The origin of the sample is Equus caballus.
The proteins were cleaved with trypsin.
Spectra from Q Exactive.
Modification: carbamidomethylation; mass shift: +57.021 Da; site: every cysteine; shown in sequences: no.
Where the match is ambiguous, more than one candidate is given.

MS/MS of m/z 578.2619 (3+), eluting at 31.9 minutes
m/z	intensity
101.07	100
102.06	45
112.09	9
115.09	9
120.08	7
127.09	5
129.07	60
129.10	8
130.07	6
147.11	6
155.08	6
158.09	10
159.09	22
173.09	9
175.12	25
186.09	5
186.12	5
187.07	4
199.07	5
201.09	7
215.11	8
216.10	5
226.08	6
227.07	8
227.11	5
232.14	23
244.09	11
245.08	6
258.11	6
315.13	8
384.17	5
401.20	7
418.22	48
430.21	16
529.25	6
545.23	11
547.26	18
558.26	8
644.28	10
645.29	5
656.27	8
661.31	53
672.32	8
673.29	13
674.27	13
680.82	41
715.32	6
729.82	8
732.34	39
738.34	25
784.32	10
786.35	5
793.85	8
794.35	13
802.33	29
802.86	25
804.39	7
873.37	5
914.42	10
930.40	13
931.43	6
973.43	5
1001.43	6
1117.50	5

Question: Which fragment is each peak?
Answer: 175.12 -> y1; 232.14 -> y2; 418.22 -> y3; 547.26 -> y4; 661.31 -> y5; 732.34 -> y6; 931.43 -> y8; 1117.50 -> y10; 680.82 -> y12 2+; 738.34 -> y13 2+; 802.86 -> y14 2+; 129.07 -> b2; 258.11 -> b3; 802.33 -> b8; 930.40 -> b9; 1001.43 -> b10; 158.09 -> y1-NH3; 215.11 -> y2-NH3; 401.20 -> y3-NH3; 529.25 -> y4-H2O; 644.28 -> y5-NH3; 715.32 -> y6-NH3; 786.35 -> y7-NH3; 914.42 -> y8-NH3; 729.82 -> y13-NH3 2+; 793.85 -> y14-H2O 2+; 794.35 -> y14-NH3 2+; 784.32 -> b8-H2O; 101.07 -> a2; 973.43 -> a10; 173.09 -> int(AE-CO); 186.09 -> int(AN); 187.07 -> int(AD); 201.09 -> int(AE); 216.10 -> int(DQ-CO); 227.07 -> int(ED-H2O); 244.09 -> int(DQ); 245.08 -> int(ED); 315.13 -> int(ADQ); 430.21 -> int(DSRA); 102.06 -> immonium E; 112.09 -> immonium R-NH3; 159.09 -> immonium W

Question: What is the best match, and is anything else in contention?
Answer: GAEDSRADQAANEWGR
Assignment confidence: 0.99

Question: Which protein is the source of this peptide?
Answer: Serum amyloid A protein (SAA1, P19857), residues 78 to 93 (not unique: other genes encoding it, 6).

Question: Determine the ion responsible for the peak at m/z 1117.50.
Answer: The peak at m/z 1117.50 is assigned to y10, which represents the last 10 residues (ADQAANEWGR), charge 1+.

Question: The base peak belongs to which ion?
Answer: The peak at m/z 101.07 belongs to a2, i.e. the first 2 residues (GA), charge 1+, minus CO.

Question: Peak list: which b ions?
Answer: b2, b3, b8, b9 and b10.